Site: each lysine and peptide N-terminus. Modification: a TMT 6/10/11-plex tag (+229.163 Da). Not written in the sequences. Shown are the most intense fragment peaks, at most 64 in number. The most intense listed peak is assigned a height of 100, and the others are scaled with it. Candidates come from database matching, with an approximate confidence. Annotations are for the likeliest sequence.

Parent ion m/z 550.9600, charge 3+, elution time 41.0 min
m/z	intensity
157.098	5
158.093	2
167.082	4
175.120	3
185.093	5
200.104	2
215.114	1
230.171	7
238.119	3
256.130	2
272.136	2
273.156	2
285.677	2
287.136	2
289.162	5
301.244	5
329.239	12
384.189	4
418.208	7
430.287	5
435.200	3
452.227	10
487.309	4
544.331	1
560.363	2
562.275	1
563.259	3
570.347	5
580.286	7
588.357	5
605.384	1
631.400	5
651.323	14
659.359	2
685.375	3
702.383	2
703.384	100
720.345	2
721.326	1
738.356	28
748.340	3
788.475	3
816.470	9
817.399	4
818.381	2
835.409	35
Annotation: 157.098 [PS-CO internal]; 158.093 [y1-NH3+]; 167.082 [PS-H2O internal]; 175.120 [y1+]; 185.093 [PS internal]; 200.104 [AQ internal]; 215.114 [y2-NH3+]; 230.171 [cleaved tag]; 238.119 [PSA-H2O internal]; 256.130 [PSA internal]; 272.136 [y3-NH3+]; 287.136 [SAQ internal]; 289.162 [y3+]; 301.244 [a1+]; 329.239 [b1+]; 384.189 [PSAQ internal]; 418.208 [y8++]; 430.287 [b2+]; 435.200 [y4-NH3+]; 452.227 [y4+]; 487.309 [b3+]; 560.363 [a4+]; 563.259 [y5-NH3+]; 570.347 [b4-H2O+]; 580.286 [y5+]; 588.357 [b4+]; 651.323 [y6+]; 685.375 [b5-H2O+]; 703.384 [b5+]; 720.345 [y7-H2O+]; 721.326 [y7-NH3+]; 738.356 [y7+]; 788.475 [a6+]; 816.470 [b6+]; 817.399 [y8-H2O+]; 818.381 [y8-NH3+]; 835.409 [y8+]
Assignment: VTGTDIPSAQYGGR, probability 0.99
PTMs: only the fixed ones
Formula: C68[13C]4H116N19[15N]O24
Calculated mass: 1649.8576 Da
Error: +0.4 ppm
Bonds covered: 12 of 13
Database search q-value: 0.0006
From protein: Isocitrate dehydrogenase (NAD(+)) 3 non-catalytic subunit gamma, isoform A (Idh3g, Q8MT18)
Organism: Drosophila melanogaster
Precursor neutral mass: 1649.858 Da

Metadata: Species: Drosophila melanogaster. Experimental condition: run type: fraction series; strain: w1118; material: thorax (skeletal muscle), male; mixed conditions: age 1 week and 8 weeks; fraction: 14. Enzymatic digestion was performed using trypsin. Setup: Orbitrap Fusion, HCD.